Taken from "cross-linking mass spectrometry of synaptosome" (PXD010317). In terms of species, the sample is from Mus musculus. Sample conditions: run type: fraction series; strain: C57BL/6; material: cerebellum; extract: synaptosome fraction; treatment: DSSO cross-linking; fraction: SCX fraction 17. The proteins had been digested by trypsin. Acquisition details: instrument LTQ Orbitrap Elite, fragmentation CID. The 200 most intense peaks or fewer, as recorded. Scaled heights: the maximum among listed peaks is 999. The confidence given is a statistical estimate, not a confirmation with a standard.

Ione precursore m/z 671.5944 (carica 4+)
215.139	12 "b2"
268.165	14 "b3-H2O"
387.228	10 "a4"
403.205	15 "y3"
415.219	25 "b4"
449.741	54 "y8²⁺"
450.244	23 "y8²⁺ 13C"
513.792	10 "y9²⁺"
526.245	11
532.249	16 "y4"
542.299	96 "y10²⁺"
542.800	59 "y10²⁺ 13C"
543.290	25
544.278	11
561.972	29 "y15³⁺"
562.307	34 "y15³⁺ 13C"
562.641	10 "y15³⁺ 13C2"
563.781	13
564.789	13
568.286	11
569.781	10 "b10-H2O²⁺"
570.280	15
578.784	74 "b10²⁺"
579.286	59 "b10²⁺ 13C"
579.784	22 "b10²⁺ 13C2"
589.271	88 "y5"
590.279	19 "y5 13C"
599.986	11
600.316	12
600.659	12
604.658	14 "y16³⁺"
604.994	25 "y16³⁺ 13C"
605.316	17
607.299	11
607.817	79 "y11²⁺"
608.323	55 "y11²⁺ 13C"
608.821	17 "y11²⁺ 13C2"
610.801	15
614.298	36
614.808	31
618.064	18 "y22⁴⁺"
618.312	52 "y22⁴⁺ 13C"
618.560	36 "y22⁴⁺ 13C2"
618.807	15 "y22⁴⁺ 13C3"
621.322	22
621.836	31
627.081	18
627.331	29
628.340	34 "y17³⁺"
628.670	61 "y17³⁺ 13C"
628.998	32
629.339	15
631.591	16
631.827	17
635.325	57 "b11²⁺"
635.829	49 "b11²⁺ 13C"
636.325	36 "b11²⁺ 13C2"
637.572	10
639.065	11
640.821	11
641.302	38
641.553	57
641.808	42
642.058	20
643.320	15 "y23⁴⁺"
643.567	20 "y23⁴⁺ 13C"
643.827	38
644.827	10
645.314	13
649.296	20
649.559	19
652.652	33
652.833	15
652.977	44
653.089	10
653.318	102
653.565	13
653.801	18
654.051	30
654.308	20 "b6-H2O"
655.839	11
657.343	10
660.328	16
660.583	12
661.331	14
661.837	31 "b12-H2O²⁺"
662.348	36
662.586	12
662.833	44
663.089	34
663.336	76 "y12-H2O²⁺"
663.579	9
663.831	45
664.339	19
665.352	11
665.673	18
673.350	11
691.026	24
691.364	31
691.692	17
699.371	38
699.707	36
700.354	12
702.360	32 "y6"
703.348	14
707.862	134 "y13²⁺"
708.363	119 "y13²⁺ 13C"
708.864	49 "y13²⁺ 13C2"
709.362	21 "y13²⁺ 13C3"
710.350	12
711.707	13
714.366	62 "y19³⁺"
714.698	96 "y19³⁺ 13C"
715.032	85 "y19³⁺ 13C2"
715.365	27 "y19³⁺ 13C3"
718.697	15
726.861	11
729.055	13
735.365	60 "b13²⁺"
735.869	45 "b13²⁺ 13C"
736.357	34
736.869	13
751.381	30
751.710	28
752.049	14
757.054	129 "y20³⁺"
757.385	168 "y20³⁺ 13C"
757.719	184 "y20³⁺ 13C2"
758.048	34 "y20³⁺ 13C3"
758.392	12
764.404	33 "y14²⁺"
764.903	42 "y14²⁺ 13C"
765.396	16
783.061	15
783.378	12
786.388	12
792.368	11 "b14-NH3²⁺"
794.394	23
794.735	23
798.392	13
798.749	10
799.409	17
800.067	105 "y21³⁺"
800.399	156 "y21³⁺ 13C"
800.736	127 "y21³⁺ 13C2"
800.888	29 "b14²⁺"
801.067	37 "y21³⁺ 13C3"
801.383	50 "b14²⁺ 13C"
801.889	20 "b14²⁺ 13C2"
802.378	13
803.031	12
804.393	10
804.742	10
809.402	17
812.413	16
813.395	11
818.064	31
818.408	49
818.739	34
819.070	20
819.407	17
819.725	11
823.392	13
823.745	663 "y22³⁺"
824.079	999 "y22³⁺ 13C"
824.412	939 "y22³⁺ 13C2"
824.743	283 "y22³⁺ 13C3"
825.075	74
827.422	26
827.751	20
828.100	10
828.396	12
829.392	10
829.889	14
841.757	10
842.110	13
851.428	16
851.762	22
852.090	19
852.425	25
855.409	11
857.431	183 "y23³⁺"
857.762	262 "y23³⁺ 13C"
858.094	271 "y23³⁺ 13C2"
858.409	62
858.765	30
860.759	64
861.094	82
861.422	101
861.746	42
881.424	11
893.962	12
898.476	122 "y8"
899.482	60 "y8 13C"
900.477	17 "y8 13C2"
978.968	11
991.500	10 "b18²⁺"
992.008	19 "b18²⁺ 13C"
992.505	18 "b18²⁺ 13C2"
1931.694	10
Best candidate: ITAEQEEAQRIAEMGKPVLGENNR (prob. 99%)
Formula: C111H187N35O40S
Calculated monoisotopic mass: 2682.3395 Da
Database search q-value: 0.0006
Observed mass: 2682.348 Da
Order taken from the database: A12-E13, P17-V18, N22-R24